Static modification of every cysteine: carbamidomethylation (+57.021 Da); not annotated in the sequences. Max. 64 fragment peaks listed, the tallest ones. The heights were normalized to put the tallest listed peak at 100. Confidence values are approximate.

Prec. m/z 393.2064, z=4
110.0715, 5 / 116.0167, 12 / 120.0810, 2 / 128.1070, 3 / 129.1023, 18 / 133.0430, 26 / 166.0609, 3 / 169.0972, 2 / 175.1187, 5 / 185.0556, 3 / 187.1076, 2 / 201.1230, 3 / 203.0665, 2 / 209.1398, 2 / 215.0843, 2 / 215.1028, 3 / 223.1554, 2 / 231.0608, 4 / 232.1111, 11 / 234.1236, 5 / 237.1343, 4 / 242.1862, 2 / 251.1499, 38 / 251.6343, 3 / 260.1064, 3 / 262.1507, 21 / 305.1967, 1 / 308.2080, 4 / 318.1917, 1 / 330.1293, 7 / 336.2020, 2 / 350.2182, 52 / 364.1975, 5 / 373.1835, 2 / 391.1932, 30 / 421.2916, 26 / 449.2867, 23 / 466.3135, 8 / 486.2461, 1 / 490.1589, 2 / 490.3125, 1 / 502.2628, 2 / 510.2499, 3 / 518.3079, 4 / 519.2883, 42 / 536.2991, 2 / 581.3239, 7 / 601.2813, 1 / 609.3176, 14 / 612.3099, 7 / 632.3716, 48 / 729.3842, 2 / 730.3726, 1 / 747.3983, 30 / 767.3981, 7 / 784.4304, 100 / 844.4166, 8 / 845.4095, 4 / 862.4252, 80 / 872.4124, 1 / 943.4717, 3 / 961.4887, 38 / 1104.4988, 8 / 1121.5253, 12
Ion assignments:
175.1187  y1
262.1507  y2
391.1932  y3
519.2883  y4
632.3716  y5
747.3983  y6
862.4252  y7
961.4887  y8
1121.5253  y9
486.2461  y12+++
251.1499  b2
350.2182  b3
449.2867  b4
609.3176  b5
373.1835  y3-H2O
502.2628  y4-NH3
251.6343  y4-NH3++
729.3842  y6-H2O
730.3726  y6-NH3
844.4166  y7-H2O
1104.4988  y9-NH3
223.1554  a2
421.2916  a4
581.3239  a5
187.1076  int VD-CO
203.0665  int DD-CO
209.1398  int HV-CO
215.1028  int VD
231.0608  int DD
232.1111  int VC-CO
237.1343  int HV
242.1862  int LK
260.1064  int VC
330.1293  int VDD
336.2020  int HVV
490.1589  int CVDD
110.0715  imm H
133.0430  imm C(cam)
Interpretation: LHVVCVDDLKESR, probability 0.99
Modifications: only the fixed ones; Theoretical neutral mass: 1568.7981 Da; Precursor error: -1.0 ppm; Explained intensity: 73%; Bond coverage: 12 of 12; Protein: Cyst specific protein CSP 21, putative (ACA1_075240, L8HFK9); Organism: Acanthamoeba castellanii; Residues the ladder does not order: none

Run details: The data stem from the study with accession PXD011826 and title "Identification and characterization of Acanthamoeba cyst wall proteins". The sample was prepared from Acanthamoeba castellanii str. Neff. Proteins were proteolysed with trypsin.